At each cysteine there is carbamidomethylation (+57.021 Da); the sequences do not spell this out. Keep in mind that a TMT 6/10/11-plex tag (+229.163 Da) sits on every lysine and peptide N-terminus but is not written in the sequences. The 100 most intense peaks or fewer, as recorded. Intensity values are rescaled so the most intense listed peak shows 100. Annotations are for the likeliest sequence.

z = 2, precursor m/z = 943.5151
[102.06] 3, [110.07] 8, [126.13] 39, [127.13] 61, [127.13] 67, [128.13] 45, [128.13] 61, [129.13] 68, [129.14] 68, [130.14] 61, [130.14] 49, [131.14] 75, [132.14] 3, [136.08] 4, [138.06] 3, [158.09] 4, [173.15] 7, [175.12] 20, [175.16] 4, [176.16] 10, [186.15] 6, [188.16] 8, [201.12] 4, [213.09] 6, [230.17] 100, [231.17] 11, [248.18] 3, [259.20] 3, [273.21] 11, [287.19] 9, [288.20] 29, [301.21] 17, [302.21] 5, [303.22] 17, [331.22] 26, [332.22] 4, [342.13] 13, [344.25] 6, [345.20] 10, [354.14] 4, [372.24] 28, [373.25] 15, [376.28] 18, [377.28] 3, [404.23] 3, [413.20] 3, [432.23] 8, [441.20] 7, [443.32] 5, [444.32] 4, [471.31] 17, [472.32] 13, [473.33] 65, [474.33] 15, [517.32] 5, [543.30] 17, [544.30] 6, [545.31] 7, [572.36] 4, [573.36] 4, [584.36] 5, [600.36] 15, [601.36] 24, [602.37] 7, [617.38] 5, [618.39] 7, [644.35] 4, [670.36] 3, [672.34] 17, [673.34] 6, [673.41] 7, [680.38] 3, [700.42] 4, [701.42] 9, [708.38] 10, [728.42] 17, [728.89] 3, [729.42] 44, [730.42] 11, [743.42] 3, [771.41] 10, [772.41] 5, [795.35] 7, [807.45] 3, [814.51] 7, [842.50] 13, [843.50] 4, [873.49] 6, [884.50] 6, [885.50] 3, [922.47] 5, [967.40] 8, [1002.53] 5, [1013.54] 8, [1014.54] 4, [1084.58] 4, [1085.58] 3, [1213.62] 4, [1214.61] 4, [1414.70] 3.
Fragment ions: 376.28 y1, 473.33 y2, 673.41 y4, 873.49 y6, 1002.53 y7, 331.22 b1, 543.30 b3, 672.34 b4, 771.41 b5, 884.50 b6, 1013.54 b7, 1084.58 b8, 1213.62 b9, 584.36 y3-H2O, 303.22 a1, 644.35 a4, 743.42 a5, 342.13 internal PDE, 441.20 internal PDEV, 102.06 E immonium, 230.17 tag ion, 126.13 reporter, 127.13 reporter, 127.13 reporter, 128.13 reporter, 128.13 reporter, 129.13 reporter, 129.14 reporter, 130.14 reporter, 130.14 reporter, 131.14 reporter, 132.14 reporter iso1, 231.17 tag ion iso1, 332.22 b1 iso1, 377.28 y1 iso1, 474.33 y2 iso1, 544.30 b3 iso1, 673.34 b4 iso1, 772.41 b5 iso1, 885.50 b6 iso1, 1014.54 b7 iso1, 1085.58 b8 iso1, 1214.61 b9 iso1
First choice: TPDEVLEAEAEPK - 0.99
Formula: C77[13C]8H138N16[15N]2O29
Explained intensity: 66%
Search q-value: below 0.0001
Protein: Eukaryotic translation initiation factor 4 gamma 3 (Eif4g3, Q80XI3)
Protein positions: 513-525
Species: Mus musculus
Observed mass: 1885.016 Da
Stretches of unproven order: P2-D3, A10-E11

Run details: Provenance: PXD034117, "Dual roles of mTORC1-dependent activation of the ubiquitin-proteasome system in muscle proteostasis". Origin (species): Mus musculus. Experimental condition: material: skeletal muscle. The digestion used trypsin. The data come from Q Exactive HF.